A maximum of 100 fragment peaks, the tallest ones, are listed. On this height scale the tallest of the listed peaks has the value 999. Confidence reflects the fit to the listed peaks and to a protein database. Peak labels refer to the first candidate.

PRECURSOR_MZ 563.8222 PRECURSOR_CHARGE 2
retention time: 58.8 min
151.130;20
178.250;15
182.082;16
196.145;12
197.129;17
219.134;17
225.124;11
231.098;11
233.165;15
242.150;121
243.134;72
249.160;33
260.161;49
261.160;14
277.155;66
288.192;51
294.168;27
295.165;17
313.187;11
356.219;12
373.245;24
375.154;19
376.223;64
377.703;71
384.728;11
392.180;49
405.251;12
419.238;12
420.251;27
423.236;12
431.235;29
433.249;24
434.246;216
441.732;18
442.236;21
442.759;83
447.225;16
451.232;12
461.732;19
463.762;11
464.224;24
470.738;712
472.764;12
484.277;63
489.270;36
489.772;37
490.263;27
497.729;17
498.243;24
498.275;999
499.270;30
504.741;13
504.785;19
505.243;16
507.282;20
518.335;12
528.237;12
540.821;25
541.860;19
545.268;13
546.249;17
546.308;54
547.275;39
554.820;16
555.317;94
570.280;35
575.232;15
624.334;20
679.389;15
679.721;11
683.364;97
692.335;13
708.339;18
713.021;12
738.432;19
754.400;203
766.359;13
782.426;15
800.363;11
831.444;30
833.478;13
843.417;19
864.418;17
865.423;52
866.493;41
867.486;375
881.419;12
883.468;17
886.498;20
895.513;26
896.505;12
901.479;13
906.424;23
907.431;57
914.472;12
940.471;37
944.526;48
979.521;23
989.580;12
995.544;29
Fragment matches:
260.161 y2
373.245 y3
833.478 y7
989.580 y8
294.168 b2
570.280 b4
683.364 b5
754.400 b6
377.703 b6++
867.486 b7
434.246 b7++
995.544 b8
498.275 b8++
242.150 y2-H2O
243.134 y2-NH3
356.219 y3-NH3
489.270 b8-H2O++
554.820 precursor-H2O++
313.187 ALQ internal
546.308 RFEL internal
489.772 b8-H2O++ isotope
Ranking:
* HRFELALQL - 99%
Chemical formula: C52H83N15O13 | Calculated mass: 1125.6295 Da | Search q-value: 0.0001 | From protein: Coatomer subunit beta' (COPB2, P35606) | Location: 643-651 | Protein's organism: Homo sapiens | Neutral mass: 1125.630 Da | Order taken from the database: F3-E4

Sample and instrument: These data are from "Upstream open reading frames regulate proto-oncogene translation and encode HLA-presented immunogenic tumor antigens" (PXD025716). Sample: Homo sapiens. Recorded for this sample: material: CD34-enriched hematopoietic progenitor cells from mobilized blood; clinical group: benign (no hematological malignancy); extract: HLA class I peptides (W6/32 immunoaffinity); method: nano-LC-MS/MS, Orbitrap Fusion Lumos, CID, positive. The samples were not digested with a protease. The data were collected using CID fragmentation.